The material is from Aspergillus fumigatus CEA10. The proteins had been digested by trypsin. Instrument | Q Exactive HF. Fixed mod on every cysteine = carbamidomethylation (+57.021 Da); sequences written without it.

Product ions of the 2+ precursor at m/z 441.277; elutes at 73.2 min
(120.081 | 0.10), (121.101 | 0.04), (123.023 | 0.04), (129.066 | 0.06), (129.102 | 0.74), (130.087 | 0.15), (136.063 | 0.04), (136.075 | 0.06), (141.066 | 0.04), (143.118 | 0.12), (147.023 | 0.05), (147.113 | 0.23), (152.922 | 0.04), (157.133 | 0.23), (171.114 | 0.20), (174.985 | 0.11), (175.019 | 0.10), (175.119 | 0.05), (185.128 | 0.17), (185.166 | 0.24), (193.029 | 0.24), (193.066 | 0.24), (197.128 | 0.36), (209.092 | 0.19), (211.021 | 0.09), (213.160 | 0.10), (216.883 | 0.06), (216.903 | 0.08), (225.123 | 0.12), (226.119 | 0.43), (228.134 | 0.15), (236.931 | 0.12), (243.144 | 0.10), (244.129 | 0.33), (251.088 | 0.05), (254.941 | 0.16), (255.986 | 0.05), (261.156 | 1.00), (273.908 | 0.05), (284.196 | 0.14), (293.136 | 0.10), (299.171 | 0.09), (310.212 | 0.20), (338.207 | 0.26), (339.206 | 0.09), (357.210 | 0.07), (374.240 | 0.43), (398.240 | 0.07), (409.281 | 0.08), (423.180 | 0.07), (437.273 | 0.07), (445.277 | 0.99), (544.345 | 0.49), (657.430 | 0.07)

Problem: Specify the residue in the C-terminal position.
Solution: Lysine (K)

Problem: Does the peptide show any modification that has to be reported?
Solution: Reportable modification: yes; cyclisation to pyroglutamate on the N-terminus.

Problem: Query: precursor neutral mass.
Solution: Using (m/z − 1.00728) × 2, the mass is 880.539 Da.

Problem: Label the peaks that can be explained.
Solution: 261.156 [y2], 445.277 [y4], 129.102 [y1-H2O], 544.345 [y5], 374.240 [y3], 197.128 [a2], 244.129 [y2-NH3], 338.207 [b3], 185.166 [int IV-CO], 147.113 [y1], 157.133 [int AL-CO], 171.114 [int VA], 310.212 [a3], 185.128 [int AL], 130.087 [y1-NH3], 228.134 [int LN], 284.196 [int IVA], 225.123 [b2], 143.118 [int VA-CO], 213.160 [int IV], 243.144 [y2-H2O], 299.171 [int ALN], 409.281 [a4], 657.430 [y6], 437.273 [b4], 357.210 [y3-NH3], 398.240 [int VALN]

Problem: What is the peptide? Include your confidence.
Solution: (-17.03)-QLIVALNK
Certainty: 99%

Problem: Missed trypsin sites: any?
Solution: Zero.